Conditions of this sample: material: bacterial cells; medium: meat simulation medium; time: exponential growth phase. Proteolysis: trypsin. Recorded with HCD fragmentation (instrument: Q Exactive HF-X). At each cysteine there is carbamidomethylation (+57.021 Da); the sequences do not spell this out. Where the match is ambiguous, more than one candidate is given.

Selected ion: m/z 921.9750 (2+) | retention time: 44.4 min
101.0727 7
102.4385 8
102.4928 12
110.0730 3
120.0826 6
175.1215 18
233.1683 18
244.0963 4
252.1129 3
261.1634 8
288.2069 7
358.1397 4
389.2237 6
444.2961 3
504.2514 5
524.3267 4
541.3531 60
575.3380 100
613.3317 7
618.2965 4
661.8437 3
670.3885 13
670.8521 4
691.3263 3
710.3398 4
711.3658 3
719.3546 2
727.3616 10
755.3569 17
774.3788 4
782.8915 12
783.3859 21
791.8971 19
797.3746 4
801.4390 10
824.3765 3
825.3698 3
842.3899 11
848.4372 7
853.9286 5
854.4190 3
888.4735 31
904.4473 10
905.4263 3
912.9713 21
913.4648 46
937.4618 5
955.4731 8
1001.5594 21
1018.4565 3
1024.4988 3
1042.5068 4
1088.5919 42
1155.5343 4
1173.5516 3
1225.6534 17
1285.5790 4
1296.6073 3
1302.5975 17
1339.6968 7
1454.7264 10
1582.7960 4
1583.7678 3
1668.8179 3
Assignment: FIQDNHSLSMEPGVIR
Probability correct: 99%
Not ruled out: none
Molecular formula: C80H127N23O25S
Mass error: +14.1 ppm
Bond coverage: 14 of 15
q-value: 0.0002
From protein: dTDP-4-dehydrorhamnose 3,5-epimerase (rfbC, A0A2R7ZXA5)
Position in protein: 44-59
Ions assigned:
y1 175.12
y2 288.21
y4 444.30
y5 541.35
y7 801.44
y8 888.47
y9 1001.56
y10 1088.59
y11 1225.65
y11²⁺ 613.33
y12 1339.70
y13 1454.73
y14 1582.80
y14²⁺ 791.90
y15²⁺ 848.44
b2 261.16
b3 389.22
b4 504.25
b5 618.30
b6 755.36
b7 842.39
b8 955.47
b9 1042.51
b10 1173.55
b11 1302.60
b15 1668.82
y5-NH3 524.33
y12-NH3²⁺ 661.84
y13-NH3²⁺ 719.35
y14-H2O²⁺ 782.89
y14-NH3²⁺ 783.39
b7-H2O 824.38
b7-NH3 825.37
b8-H2O 937.46
b9-H2O 1024.50
b10-H2O 1155.53
b11-NH3 1285.58
b12-H2O²⁺ 691.33
a2 233.17
a6 727.36
prec-H2O²⁺ 912.97
prec-NH3²⁺ 913.46
int QD 244.10
int NH 252.11
int QDN 358.14
immonium Q 101.07
immonium H 110.07
immonium F 120.08